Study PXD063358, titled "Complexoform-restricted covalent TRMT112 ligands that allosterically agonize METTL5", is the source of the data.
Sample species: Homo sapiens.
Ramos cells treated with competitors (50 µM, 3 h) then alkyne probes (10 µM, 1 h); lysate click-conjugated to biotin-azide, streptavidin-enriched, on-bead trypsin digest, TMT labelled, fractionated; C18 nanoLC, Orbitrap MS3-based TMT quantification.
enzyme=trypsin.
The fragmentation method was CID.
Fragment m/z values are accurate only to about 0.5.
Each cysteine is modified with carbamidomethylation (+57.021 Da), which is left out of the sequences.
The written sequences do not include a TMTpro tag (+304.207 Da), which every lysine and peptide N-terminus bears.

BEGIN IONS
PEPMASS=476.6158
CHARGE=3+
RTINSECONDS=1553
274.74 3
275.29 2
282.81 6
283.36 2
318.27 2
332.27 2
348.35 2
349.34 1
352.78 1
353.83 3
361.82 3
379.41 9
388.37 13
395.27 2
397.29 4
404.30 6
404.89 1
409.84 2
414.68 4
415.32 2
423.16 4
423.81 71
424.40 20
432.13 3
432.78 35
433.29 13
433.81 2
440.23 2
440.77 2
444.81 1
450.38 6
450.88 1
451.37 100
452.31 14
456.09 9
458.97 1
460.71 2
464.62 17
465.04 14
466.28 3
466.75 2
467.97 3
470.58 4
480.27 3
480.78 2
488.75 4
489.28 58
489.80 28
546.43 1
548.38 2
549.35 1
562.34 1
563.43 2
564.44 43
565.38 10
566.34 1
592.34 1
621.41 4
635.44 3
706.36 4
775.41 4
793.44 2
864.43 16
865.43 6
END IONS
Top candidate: EGAGSSALK - high
Calculated mass: 1426.8277 Da | Mass error: -1.5 ppm | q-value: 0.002 | Stretches of unproven order: E1-S5
Peak annotations: 451.37: y1 | 564.44: y2 | 635.44: y3 | 361.82: y4^2 | 706.36: b5 | 864.43: b7 | 432.78: b7^2 | 489.28: b8^2 | 775.41: b6-H2O | 388.37: b6-H2O^2 | 423.81: b7-H2O^2 | 452.31: y1 M+1 | 565.38: y2 M+1 | 865.43: b7 M+1